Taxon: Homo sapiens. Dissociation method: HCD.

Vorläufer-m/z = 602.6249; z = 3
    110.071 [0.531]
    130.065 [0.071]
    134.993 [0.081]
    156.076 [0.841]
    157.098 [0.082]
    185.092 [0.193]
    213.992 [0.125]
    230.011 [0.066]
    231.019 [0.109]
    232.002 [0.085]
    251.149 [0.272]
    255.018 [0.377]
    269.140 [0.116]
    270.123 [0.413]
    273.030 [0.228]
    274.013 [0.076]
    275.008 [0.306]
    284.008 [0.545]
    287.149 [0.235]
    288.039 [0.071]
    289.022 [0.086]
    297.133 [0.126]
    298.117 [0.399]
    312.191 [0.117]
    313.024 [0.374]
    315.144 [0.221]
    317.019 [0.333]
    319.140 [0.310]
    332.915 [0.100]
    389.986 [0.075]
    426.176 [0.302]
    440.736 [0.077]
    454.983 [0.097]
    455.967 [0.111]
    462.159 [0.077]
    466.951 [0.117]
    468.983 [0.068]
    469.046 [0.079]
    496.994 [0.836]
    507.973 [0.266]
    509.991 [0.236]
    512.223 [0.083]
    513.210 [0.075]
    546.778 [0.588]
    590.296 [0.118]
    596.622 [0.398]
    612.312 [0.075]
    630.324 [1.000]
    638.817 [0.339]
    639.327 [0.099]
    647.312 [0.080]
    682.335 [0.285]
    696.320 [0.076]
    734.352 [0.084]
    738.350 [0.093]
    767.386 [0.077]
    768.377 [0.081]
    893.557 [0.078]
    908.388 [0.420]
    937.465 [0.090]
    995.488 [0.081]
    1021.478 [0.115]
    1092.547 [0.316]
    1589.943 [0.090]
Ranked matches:
#1 QWQSPSPDLHPTIYH: almost certain
Modifications: none
Chemical formula: C83H116N22O24
Calculated mass: 1804.8533 Da
Matched intensity: 56%
Cleavages seen: 11 of 14
Protein match: Cytosolic carboxypeptidase 1 (AGTPBP1, Q9UPW5)
Location: 981-995
Measured neutral mass: 1804.853 Da
Stretches of unproven order: Q1-W2, P11-I13
Assignments:
    110.071 [0.531] = immonium H
    130.065 [0.071] = unassigned
    134.993 [0.081] = unassigned
    156.076 [0.841] = y1
    157.098 [0.082] = internal SP-CO
    185.092 [0.193] = internal SP
    213.992 [0.125] = unassigned
    230.011 [0.066] = unassigned
    231.019 [0.109] = unassigned
    232.002 [0.085] = unassigned
    251.149 [0.272] = internal LH
    255.018 [0.377] = unassigned
    269.140 [0.116] = unassigned
    270.123 [0.413] = unassigned
    273.030 [0.228] = unassigned
    274.013 [0.076] = unassigned
    275.008 [0.306] = unassigned
    284.008 [0.545] = unassigned
    287.149 [0.235] = a2
    288.039 [0.071] = unassigned
    289.022 [0.086] = unassigned
    297.133 [0.126] = b2-H2O
    298.117 [0.399] = b2-NH3
    312.191 [0.117] = internal PTI
    313.024 [0.374] = unassigned
    315.144 [0.221] = b2
    317.019 [0.333] = unassigned
    319.140 [0.310] = y2
    332.915 [0.100] = unassigned
    389.986 [0.075] = unassigned
    426.176 [0.302] = b3-NH3
    440.736 [0.077] = y7++
    454.983 [0.097] = unassigned
    455.967 [0.111] = unassigned
    462.159 [0.077] = unassigned
    466.951 [0.117] = unassigned
    468.983 [0.068] = unassigned
    469.046 [0.079] = unassigned
    496.994 [0.836] = unassigned
    507.973 [0.266] = unassigned
    509.991 [0.236] = unassigned
    512.223 [0.083] = b4-H2O
    513.210 [0.075] = b4-NH3
    546.778 [0.588] = y9++
    590.296 [0.118] = y10++
    596.622 [0.398] = precursor-H2O+++
    612.312 [0.075] = y5-H2O
    630.324 [1.000] = y5
    638.817 [0.339] = y11++
    639.327 [0.099] = unassigned
    647.312 [0.080] = internal PSPDLH
    682.335 [0.285] = y12++
    696.320 [0.076] = unassigned
    734.352 [0.084] = unassigned
    738.350 [0.093] = unassigned
    767.386 [0.077] = y6
    768.377 [0.081] = unassigned
    893.557 [0.078] = unassigned
    908.388 [0.420] = b8-H2O
    937.465 [0.090] = unassigned
    995.488 [0.081] = y8
    1021.478 [0.115] = b9-H2O
    1092.547 [0.316] = y9
    1589.943 [0.090] = unassigned